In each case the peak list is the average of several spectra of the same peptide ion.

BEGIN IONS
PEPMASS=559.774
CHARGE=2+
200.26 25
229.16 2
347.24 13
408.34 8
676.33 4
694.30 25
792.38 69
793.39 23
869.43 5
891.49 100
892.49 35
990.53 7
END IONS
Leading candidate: QVVVWC(+57.02)DGR
Probability: 0.99
Modifications: carbamidomethylation on C6
Elemental formula: C48H75N15O14S
Monoisotopic mass: 1117.5339 Da
Bonds covered: 4 of 8
From protein: T-protein (tyrA, P07023)
Assigned peaks:
- a(2), 200.26
- y(3), 347.24
- b(4)-H2O, 408.34
- y(5)-NH3, 676.33
- y(6), 792.38
- y(6) isotope, 793.39
- b(7)-H2O, 869.43
- y(7), 891.49
- y(7) isotope, 892.49
- y(8), 990.53

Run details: Sample origin: Escherichia coli. MS2 fragmentation method: HCD. Fragment tolerance: 0.5 m/z.